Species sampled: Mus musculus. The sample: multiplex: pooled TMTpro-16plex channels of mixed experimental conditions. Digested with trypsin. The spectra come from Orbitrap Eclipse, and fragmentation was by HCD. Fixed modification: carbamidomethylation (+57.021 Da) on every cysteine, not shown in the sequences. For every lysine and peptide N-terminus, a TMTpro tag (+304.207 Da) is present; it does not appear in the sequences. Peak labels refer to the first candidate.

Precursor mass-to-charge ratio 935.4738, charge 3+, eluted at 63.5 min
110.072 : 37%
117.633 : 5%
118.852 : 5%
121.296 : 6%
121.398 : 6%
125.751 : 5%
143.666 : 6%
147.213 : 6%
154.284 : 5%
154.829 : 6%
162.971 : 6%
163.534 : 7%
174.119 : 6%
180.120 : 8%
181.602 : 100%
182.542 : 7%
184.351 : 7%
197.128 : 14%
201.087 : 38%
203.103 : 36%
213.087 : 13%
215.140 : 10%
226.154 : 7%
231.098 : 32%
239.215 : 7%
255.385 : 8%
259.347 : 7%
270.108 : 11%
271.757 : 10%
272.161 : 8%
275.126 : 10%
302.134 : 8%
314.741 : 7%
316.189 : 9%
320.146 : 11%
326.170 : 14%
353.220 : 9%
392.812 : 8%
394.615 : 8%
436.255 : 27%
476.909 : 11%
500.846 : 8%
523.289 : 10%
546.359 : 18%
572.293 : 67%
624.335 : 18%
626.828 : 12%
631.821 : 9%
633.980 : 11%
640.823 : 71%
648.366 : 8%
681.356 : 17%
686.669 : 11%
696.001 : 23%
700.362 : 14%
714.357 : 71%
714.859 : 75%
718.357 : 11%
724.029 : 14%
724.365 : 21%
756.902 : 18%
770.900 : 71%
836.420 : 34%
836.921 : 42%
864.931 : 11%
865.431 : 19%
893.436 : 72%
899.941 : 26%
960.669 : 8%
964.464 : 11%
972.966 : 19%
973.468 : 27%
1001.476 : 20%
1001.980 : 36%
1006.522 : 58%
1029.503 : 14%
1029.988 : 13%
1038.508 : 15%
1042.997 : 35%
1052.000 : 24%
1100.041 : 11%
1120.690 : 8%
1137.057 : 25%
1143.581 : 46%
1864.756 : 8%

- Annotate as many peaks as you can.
  320.146,y3
899.941,y17(2+)
436.255,b1
523.289,b2
624.335,b3
681.356,b4
893.436,b6
1006.522,b7
1143.581,b8
572.293,b8(2+)
640.823,b9(2+)
714.357,b10(2+)
770.900,b11(2+)
836.420,b12(2+)
864.931,b13(2+)
972.966,b15(2+)
1001.476,b16(2+)
1052.000,b17(2+)
1137.057,b19(2+)
201.087,y2-18
302.134,y3-18
631.821,b9-18(2+)
1042.997,b17-18(2+)
197.128,int(TL-18)
203.103,int(TE-28)
213.087,int(PD)
215.140,int(TL)
231.098,int(TE)
270.108,int(GPD)
272.161,int(GTL)
275.126,int(HH)
326.170,int(PDI)
110.072,immonium H
714.859,b10(2+) M+1
836.921,b12(2+) M+1
865.431,b13(2+) M+1
973.468,b15(2+) M+1
1001.980,b16(2+) M+1

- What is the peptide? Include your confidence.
  MSTGPDIHHFIMGSEGTLGVITEA (confidence 0.99)